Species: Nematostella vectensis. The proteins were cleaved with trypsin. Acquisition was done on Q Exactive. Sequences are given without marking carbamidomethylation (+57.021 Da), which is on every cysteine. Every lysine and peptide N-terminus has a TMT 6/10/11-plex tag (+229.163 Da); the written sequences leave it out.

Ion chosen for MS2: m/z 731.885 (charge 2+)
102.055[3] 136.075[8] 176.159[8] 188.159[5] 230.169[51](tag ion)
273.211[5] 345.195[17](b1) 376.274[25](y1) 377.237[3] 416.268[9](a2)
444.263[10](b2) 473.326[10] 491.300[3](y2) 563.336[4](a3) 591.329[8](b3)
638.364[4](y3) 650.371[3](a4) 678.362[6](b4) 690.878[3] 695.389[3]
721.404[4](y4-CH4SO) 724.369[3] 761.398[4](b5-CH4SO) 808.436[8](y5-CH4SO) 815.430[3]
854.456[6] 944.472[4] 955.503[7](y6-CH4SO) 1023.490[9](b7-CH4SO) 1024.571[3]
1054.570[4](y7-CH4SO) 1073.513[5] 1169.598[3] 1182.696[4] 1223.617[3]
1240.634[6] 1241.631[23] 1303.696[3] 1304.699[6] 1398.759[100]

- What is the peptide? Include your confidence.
  DVFSM(ox)FDK, 0.99